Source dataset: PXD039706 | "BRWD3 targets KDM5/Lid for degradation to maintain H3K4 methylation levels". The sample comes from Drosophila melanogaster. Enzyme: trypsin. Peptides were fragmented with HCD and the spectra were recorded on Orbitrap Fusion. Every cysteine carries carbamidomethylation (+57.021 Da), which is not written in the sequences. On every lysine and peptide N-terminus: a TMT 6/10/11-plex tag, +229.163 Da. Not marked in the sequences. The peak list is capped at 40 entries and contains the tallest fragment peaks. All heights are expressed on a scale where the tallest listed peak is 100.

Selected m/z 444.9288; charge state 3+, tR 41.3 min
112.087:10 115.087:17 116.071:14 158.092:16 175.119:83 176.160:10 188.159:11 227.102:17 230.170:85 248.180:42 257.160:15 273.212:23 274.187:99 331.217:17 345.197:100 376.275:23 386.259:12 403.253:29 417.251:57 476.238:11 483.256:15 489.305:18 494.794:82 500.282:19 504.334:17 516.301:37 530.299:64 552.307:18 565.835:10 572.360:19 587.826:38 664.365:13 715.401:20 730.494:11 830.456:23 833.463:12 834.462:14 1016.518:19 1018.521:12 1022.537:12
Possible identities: {"N(deam)MKPEVR": "99%"}
PTMs: deamidation on N1
Elemental formula: C52[13C]8H103N13[15N]2O16S
Monoisotopic mass: 1331.7637 Da
Precursor error: +0.7 ppm
Matched intensity: 61%
Backbone bonds with an ion: 5 of 6
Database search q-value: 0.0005
Order not shown by the fragments: P4-E5
Explained peaks: 175.119 y1; 274.187 y2; 500.282 y4; 494.794 y6 2+; 345.197 b1; 476.238 b2; 417.251 b3 2+; 530.299 b5 2+; 158.092 y1-NH3; 257.160 y2-NH3; 483.256 y4-NH3; 227.102 int. PE; 489.305 int. MK; 715.401 int. MKPE; 112.087 Imm-R-NH3; 230.170 intact tag